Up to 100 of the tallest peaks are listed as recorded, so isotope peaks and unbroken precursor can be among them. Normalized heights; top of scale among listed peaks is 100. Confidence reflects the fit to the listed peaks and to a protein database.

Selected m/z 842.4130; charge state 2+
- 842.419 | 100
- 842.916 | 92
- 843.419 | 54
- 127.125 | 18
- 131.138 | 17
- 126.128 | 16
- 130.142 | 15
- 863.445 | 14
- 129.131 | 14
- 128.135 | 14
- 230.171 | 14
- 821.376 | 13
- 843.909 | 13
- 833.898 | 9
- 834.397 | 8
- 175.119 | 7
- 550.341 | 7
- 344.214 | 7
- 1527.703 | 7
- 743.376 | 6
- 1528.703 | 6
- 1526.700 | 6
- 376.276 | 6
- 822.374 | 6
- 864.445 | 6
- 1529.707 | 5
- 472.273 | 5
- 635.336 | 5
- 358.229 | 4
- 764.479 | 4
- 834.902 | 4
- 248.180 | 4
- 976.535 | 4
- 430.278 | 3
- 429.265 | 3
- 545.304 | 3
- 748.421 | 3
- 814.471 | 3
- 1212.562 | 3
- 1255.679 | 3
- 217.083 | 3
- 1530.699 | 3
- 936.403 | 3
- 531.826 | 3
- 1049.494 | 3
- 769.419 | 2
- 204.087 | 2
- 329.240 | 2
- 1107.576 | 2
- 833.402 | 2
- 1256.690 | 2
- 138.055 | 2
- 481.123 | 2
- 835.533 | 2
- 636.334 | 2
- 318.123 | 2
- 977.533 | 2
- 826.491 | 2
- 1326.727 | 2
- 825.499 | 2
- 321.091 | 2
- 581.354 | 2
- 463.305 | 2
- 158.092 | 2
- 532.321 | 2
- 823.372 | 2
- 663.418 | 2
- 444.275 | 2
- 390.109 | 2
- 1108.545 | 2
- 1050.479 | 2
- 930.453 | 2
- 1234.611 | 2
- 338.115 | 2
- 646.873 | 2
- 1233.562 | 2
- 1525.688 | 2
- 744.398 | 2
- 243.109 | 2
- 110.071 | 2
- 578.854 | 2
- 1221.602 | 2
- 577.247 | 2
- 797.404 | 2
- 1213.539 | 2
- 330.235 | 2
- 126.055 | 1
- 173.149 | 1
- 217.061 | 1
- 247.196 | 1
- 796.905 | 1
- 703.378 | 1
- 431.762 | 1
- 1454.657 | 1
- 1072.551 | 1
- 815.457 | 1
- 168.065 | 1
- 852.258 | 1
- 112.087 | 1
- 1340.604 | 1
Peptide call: (tmt)-NQYIDLMNQC(cam)R
Probability correct: 99%
Mods: a TMT 6/10/11-plex tag on the N-terminus and carbamidomethylation on C10
Monoisotopic mass: 1682.8072 Da
Share of listed intensity explained: 36%
Cleavages seen: 9 of 10
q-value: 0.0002
From protein: Fam91a1 protein (Fam91a1, B2RYP3)
Location: 132-142
Organism: Rattus norvegicus
Assigned peaks: {"175.119": "y1+ +R", "577.247": "y4+ +NQC(cam)", "821.376": "y6+ +LM", "936.403": "y7+ +D", "1049.494": "y8+ +I", "1212.562": "y9+ +Y", "1340.604": "y10+ +Q", "344.214": "b1+ +(tmt)-N", "472.273": "b2+ +Q", "635.336": "b3+ +Y", "748.421": "b4+ +I", "863.445": "b5+ +D", "976.535": "b6+ +L", "1107.576": "b7+ +M", "1221.602": "b8+ +N", "158.092": "y1-NH3+", "318.123": "y2-NH3+", "444.275": "a2+", "833.402": "parent-H2O++", "833.898": "parent-NH3++", "112.087": "imm R-NH3", "230.171": "intact tag", "126.128": "reporter", "127.125": "reporter", "128.135": "reporter", "129.131": "reporter", "130.142": "reporter", "131.138": "reporter", "636.334": "b3+ isotope", "822.374": "y6+ isotope", "823.372": "y6+ 2nd isotope", "834.397": "parent-NH3++ isotope", "834.902": "parent-NH3++ 2nd isotope", "864.445": "b5+ isotope", "977.533": "b6+ isotope"}

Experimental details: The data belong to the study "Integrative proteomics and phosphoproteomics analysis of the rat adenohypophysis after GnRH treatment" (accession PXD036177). The analysed material came from Rattus norvegicus. Sample details: material: adenohypophysis; multiplexed conditions: negative control and GnRH (gonadorelin) treated. Protease used: trypsin. Mass spectrometer: Q Exactive HF. Fragmentation method: HCD.